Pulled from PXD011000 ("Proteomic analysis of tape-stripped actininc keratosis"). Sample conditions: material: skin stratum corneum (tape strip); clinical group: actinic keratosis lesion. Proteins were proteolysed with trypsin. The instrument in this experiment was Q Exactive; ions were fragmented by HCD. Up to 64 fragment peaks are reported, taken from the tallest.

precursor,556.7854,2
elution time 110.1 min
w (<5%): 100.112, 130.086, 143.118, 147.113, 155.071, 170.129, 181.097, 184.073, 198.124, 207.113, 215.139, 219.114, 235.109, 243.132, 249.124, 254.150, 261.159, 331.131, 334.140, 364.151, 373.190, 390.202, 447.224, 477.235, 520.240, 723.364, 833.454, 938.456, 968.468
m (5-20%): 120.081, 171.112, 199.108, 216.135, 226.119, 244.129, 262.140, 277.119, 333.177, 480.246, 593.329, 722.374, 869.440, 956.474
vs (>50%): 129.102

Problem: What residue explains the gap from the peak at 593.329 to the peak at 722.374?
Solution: The gap is 129.045, which matches glutamate (E), residue mass 129.043.

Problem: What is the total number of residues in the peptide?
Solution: Length: 9 residues.

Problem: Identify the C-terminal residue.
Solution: Lysine, K.

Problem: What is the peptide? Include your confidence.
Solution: {"(cam)-VSFELFADK": 0.85}

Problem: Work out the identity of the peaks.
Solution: 120.08: immonium F, 129.10: a1, 130.09: y1-NH3, 147.11: y1, 207.11: internal SF-CO, 215.14: internal EL-CO, 216.14: a2, 219.11: internal FA, 226.12: b2-H2O, 235.11: internal SF, 243.13: internal EL, 244.13: b2, 249.12: internal FE-CO, 261.16: internal LF, 262.14: y2, 277.12: internal FE, 333.18: y3, 334.14: internal FAD, 364.15: internal SFE, 373.19: b3-H2O, 390.20: internal FEL, 447.22: internal LFAD, 477.24: internal SFEL, 480.25: y4, 520.24: b4, 593.33: y5, 722.37: y6, 869.44: y7, 938.46: y8-H2O, 956.47: y8

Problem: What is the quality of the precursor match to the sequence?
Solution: The theoretical value, m/z 556.7848, yields a relative error of +1.1 ppm.

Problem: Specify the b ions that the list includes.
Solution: b2 and b4.